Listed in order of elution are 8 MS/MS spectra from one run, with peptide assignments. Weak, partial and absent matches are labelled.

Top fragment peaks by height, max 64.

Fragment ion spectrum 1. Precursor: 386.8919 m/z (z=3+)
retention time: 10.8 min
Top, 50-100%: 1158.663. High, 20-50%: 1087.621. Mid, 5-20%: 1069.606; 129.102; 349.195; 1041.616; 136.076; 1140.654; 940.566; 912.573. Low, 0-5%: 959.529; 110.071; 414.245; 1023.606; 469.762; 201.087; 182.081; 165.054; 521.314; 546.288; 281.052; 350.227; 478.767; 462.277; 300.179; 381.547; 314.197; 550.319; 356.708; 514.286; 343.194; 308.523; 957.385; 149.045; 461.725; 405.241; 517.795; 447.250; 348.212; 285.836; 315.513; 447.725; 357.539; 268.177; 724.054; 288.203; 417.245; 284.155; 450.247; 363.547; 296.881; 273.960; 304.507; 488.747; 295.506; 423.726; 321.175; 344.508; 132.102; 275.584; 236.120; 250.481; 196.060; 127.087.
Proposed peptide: AKRKEEERL 70% / KRKAEEERL 25%
Peaks accounted for (top candidate): 1158.663 [p+] | 1087.621 [y8+] | 1069.606 [y8-H2O+] | 959.529 [y7+] | 546.288 [y4+] | 514.286 [b8++] | 288.203 [y2+] | 417.245 [y3+] | 132.102 [y1+]

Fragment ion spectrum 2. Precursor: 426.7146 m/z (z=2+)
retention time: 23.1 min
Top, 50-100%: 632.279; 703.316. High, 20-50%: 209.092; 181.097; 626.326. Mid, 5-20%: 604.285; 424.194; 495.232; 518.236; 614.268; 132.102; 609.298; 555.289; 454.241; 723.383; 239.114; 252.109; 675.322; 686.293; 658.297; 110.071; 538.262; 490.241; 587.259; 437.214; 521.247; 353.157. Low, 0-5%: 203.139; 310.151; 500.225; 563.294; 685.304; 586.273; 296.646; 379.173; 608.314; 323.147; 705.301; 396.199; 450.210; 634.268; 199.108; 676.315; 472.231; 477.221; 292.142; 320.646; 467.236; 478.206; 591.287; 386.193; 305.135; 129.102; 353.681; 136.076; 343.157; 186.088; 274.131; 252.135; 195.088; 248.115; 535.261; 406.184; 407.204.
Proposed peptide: EPATHNAL 99%
Modifications: none
Peaks accounted for: 632.279 [b6-H2O+] | 703.316 [b7-H2O+] | 209.092 [b2-H2O+] | 626.326 [y6+] | 424.194 [internal ATHN] | 518.236 [b5-H2O+] | 132.102 [y1+] | 609.298 [y6-NH3+] | 555.289 [y5+] | 454.241 [y4+] | 723.383 [y7+] | 239.114 [internal TH] | 252.109 [internal HN] | 110.071 [imm. H] | 538.262 [y5-NH3+] | 437.214 [y4-NH3+] | 521.247 [internal PATHN] | 353.157 [internal THN] | 203.139 [y2+] | 310.151 [internal ATH] | 608.314 [y6-H2O+] | 323.147 [internal HNA] | 199.108 [a2+] | 292.142 [internal ATH-H2O] | 353.681 [y7-NH3++] | 186.088 [internal NA] | 407.204 [internal PATH]

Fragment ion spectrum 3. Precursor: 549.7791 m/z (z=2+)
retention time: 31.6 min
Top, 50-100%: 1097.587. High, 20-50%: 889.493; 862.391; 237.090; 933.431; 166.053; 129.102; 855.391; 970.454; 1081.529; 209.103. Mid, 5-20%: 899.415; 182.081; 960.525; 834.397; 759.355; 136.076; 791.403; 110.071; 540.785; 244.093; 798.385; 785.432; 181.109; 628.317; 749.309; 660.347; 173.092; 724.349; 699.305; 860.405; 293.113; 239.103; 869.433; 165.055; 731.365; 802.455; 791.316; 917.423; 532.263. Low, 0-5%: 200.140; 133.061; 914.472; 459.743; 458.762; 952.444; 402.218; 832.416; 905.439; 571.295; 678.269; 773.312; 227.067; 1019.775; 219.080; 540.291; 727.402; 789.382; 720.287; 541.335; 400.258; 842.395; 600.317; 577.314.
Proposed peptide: KATVKMEEY 90%
Modifications: none | Species: Homo sapiens
Peaks accounted for: 970.454 [y8+] | 899.415 [y7+] | 182.081 [y1+] | 136.076 [imm. Y] | 798.385 [y6+] | 699.305 [y5+] | 293.113 [y2-H2O+] | 200.140 [b2+] | 952.444 [y8-H2O+] | 400.258 [b4+]
Probable second peptide in the scan: RGASQAGMTGY, 2+, precursor 549.75. Ions: 239.103 [y2+] | 571.295 [b6+] | 628.317 [b7+] | 759.355 [b8+] | 860.405 [b9+] | 917.423 [b10+]

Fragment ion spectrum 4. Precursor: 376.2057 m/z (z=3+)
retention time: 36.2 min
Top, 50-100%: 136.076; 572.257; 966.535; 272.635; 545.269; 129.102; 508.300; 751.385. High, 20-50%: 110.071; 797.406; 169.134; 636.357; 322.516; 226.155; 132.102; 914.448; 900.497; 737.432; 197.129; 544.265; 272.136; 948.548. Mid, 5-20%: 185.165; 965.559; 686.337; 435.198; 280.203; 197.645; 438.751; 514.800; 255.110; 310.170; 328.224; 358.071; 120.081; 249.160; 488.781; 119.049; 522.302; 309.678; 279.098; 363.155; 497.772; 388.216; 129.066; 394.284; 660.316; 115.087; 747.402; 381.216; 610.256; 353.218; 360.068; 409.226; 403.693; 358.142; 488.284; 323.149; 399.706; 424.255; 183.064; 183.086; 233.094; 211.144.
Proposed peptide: unidentified

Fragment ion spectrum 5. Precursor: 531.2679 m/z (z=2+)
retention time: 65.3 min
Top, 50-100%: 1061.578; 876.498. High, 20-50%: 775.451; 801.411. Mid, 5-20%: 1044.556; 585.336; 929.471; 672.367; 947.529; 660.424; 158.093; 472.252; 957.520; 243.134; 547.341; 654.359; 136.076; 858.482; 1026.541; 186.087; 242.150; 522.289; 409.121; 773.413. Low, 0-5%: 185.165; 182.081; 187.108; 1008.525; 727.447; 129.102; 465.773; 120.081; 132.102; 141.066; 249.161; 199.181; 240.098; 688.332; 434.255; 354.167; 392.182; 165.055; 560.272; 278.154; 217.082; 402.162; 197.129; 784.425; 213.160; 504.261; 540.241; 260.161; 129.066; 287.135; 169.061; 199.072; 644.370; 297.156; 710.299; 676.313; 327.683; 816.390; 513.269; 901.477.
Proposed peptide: unidentified

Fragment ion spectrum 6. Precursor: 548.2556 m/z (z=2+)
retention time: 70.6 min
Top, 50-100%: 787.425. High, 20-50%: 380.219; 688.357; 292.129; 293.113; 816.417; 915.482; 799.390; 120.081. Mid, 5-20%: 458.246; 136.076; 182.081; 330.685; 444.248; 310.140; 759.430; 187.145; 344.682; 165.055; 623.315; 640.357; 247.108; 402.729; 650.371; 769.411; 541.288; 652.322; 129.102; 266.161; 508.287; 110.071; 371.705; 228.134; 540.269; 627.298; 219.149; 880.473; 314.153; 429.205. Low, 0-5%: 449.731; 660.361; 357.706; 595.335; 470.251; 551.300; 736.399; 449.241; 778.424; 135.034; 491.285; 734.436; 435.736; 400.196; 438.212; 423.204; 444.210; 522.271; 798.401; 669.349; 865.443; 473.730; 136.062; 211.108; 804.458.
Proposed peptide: no peptide assigned
Seems to contain ions of: HKGFAFVQY, 2+, precursor 548.78. Ions: 182.081 [y1+] | 266.161 [b2+] | 310.140 [y2+] | 470.251 [b4+] | 541.288 [b5+] | 688.357 [b6+] | 787.425 [b7+] | 915.482 [b8+]

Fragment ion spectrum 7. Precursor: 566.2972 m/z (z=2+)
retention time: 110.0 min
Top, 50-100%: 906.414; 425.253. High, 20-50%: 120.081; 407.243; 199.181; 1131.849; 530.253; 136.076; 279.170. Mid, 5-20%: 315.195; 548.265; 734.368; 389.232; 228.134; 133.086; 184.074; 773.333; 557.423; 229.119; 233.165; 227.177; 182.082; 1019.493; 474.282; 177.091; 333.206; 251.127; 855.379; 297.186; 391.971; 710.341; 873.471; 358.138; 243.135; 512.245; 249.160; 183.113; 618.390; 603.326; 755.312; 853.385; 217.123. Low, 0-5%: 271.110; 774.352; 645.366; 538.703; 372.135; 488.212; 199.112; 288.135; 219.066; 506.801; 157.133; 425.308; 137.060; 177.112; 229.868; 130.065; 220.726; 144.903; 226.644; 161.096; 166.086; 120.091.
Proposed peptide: not identified

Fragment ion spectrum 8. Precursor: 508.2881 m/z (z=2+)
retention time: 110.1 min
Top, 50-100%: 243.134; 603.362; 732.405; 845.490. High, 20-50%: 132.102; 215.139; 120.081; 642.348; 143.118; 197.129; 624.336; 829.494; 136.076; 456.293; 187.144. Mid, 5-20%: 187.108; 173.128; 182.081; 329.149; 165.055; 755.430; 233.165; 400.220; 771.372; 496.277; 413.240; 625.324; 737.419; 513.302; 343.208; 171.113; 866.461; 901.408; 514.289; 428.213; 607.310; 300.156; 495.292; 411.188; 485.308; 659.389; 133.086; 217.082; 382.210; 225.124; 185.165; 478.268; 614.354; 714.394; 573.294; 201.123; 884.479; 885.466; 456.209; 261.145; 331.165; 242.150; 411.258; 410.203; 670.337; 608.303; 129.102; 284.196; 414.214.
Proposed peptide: TLQGLEIEL 60% / TIGQIELEL 30%
Peaks accounted for (top candidate): 243.134 [y2-H2O+] | 132.102 [y1+] | 215.139 [b2+] | 642.348 [b6+] | 197.129 [b2-H2O+] | 624.336 [b6-H2O+] | 187.144 [a2+] | 755.430 [b7+] | 400.220 [b4+] | 496.277 [b5-NH3+] | 625.324 [b6-NH3+] | 737.419 [b7-H2O+] | 513.302 [b5+] | 866.461 [b8-H2O+] | 428.213 [internal QGLE] | 300.156 [internal GLE] | 495.292 [b5-H2O+] | 485.308 [a5+] | 382.210 [b4-H2O+] | 614.354 [a6+] | 884.479 [b8+] | 261.145 [y2+]
Probable second peptide in the scan: GLLEFLRPA, 2+, precursor 508.30. Ions: 171.113 [b2+] | 187.108 [y2+] | 284.196 [b3+] | 343.208 [y3+] | 413.240 [b4+] | 456.293 [y4+] | 603.362 [y5+] | 732.405 [y6+] | 829.494 [b7+] | 845.490 [y7+]

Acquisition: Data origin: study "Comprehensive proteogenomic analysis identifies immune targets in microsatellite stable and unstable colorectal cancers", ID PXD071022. The analysed material came from Homo sapiens. Sample details: material: primary tumor tissue (colon); clinical group: colorectal adenocarcinoma; extract: HLA class I peptides (W6/32 immunoprecipitation). The workflow contained no protease digestion step. The mass spectrometer used for acquisition was Orbitrap Ascend.